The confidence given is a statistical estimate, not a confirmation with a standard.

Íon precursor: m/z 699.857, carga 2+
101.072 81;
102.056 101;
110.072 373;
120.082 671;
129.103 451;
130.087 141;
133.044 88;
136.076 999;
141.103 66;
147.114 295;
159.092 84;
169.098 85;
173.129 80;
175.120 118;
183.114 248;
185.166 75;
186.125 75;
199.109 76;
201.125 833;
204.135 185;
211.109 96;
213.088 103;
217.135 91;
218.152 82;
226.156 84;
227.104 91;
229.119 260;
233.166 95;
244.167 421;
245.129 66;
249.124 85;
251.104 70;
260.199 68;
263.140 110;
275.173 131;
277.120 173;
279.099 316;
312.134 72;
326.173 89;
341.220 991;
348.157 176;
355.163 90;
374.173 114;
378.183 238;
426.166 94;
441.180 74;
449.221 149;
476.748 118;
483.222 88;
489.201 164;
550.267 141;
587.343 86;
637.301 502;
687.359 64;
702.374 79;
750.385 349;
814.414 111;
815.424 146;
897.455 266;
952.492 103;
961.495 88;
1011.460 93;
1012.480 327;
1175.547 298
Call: FEAVHGSAPDIAGK
How sure: near certain
Molecular formula: C62H95N17O20
Calculated monoisotopic mass: 1397.6939 Da
Share of listed intensity explained: 27%
Taxon: Candida albicans
Observed mass: 1397.699 Da
Cleavage: one end was not made by the enzyme
Fragment ions: 120.082 Imm-F, 129.103 y1-H2O, 110.072 Imm-H, 147.114 y1, 204.135 y2, 348.157 b3, 277.120 b2, 815.424 y9, 130.087 y1-NH3, 275.173 y3, 476.748 y10++, 952.492 y10, 102.056 Imm-E, 1011.460 b10, 326.173 int(PDI), 249.124 a2, 186.125 y2-H2O

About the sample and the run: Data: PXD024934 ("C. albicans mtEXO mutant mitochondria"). The specimen is from Candida albicans. Peptides were produced with trypsin as the protease. The mass spectrometer used was LTQ Orbitrap Elite, with HCD as the fragmentation method.